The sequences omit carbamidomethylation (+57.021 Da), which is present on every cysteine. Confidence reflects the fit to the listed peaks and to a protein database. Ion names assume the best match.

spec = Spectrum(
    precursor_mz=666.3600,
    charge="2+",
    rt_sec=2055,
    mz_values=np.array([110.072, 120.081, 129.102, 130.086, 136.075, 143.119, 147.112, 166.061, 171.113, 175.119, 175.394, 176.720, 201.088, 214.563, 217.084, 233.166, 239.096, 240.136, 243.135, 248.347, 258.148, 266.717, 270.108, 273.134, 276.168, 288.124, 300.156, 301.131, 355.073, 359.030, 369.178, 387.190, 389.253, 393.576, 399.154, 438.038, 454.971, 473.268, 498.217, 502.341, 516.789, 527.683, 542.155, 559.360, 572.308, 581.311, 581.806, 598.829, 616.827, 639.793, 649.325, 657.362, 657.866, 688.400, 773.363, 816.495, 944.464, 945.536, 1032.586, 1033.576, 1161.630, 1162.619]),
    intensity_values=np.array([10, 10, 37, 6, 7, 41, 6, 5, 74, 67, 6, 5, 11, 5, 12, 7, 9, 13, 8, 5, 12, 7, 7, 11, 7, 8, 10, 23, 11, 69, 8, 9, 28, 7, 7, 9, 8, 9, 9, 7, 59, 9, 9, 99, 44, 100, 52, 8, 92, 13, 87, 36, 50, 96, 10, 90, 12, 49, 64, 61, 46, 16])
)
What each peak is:
143.119,a2
171.113,b2
175.119,y1
201.088,internal-AE
217.084,internal-ES
240.136,internal-EK-H2O
258.148,internal-EK
276.168,y2
300.156,b3
369.178,b4-H2O
387.190,b4
389.253,y3
473.268,y8 2+
498.217,b5-H2O
502.341,y4
516.789,y9 2+
559.360,y5
572.308,y10-H2O 2+
581.311,y10 2+
616.827,y11 2+
657.362,prec-H2O 2+
657.866,prec-H2O 2+ isotope
688.400,y6
773.363,b7
816.495,y7
945.536,y8
1032.586,y9
1161.630,y10
ID: VAESEKEGLLTR (very strong)
Modified residues: none | Theoretical neutral mass: 1330.7092 Da | Precursor mass error: -2.8 ppm | Explained intensity: 67% | Order not fixed by the main ion series: none

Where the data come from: This sample is of Homo sapiens origin. Frag. method: HCD.